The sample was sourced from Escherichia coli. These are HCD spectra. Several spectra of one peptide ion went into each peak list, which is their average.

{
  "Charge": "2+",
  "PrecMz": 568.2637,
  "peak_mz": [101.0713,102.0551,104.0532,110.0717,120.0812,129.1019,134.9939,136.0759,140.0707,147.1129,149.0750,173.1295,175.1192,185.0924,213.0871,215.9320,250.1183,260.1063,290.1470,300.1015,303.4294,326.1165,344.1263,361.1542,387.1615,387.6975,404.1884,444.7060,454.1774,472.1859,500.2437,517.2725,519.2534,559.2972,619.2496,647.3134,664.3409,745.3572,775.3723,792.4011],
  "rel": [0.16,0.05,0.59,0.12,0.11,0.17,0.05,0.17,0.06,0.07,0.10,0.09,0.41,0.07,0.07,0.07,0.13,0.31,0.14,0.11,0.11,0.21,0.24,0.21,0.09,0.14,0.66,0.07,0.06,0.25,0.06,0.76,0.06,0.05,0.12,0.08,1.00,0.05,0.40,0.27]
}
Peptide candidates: {"E[Glu->pyro-Glu]TMQFLNDR": "very high"}
Formula: C48H74N14O16S
Calculated monoisotopic mass: 1134.5128 Da
Share of listed intensity explained: 81%
Cleavages seen: 7 of 8
Order taken from the database: E1-T2
Interpreted peaks: Imm-Q 101.0713, Imm-M 104.0532, Imm-F 120.0812, y1 175.1192, a2 185.0924, b2 213.0871, internal-MQ 260.1063, y2 290.1470, b3-H2O 326.1165, b3 344.1263, internal-TMQ 361.1542, y3-NH3 387.1615, y6-H2O++ 387.6975, y3 404.1884, b4-H2O 454.1774, b4 472.1859, y4-NH3 500.2437, y4 517.2725, b5 619.2496, y5-NH3 647.3134, y5 664.3409, y6-NH3 775.3723, y6 792.4011